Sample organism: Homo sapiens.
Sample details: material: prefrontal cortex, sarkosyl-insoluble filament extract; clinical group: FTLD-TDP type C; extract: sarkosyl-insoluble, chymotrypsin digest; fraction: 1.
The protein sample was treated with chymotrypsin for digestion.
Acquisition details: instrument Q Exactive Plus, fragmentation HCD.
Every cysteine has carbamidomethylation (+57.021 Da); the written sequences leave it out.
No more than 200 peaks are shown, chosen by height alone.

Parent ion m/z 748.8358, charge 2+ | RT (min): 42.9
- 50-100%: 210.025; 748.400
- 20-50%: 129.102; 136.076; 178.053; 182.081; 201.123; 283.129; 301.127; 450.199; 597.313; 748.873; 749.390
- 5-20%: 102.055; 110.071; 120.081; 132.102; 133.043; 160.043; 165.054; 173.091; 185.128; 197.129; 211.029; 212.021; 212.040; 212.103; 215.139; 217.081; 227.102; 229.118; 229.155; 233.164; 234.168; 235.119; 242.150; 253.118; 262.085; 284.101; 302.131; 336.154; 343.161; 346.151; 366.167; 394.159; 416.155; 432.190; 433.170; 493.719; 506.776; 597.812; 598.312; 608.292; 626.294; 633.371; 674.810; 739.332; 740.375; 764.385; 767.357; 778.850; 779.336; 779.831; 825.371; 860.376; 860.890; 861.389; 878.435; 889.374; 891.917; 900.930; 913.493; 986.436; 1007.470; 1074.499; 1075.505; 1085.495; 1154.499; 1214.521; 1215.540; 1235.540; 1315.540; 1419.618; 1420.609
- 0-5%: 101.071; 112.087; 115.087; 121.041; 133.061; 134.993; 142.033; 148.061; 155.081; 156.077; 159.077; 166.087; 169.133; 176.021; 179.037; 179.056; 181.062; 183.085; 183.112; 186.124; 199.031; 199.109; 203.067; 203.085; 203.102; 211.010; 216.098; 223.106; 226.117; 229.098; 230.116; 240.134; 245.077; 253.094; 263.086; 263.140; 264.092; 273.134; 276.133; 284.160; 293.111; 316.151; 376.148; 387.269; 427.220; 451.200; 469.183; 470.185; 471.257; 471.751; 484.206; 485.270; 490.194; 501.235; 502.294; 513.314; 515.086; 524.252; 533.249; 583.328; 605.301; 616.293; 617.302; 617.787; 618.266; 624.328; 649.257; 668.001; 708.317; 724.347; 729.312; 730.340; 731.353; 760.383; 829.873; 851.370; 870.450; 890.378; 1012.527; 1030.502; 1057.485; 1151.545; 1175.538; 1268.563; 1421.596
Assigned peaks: 182.08 is y1, 201.12 is a2, 136.08 is imm. Y, 283.13 is y2, 1007.47 is y8, 861.39 is a7, 889.37 is b7, 229.12 is b2, 343.16 is b3, 102.06 is imm. E, 986.44 is b8, 878.44 is y7, 608.29 is y5, 764.39 is y6, 1085.50 is b9, 394.16 is y3-H2O, 1154.50 is y9, 493.72 is b8++, 1268.56 is y10, 890.38 is b7 iso1, 490.19 is b4, 427.22 is int PVET, 112.09 is imm. R-NH3, 183.09 is y1 iso1
Rank 1: DLNM(ox)ENRPVETY
Assignment confidence: very strong
Other contenders: none in contention
Modifications: oxidation on M4
Chemical formula: C62H97N17O24S
Precursor mass error: -2.8 ppm
Share of listed intensity explained: 21%
Backbone bonds with an ion: 10 of 11
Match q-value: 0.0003
Protein match: Serine/threonine-protein phosphatase 2A 55 kDa regulatory subunit B alpha isoform (PPP2R2A, P63151)
Location: 312-323
Protein's organism: Homo sapiens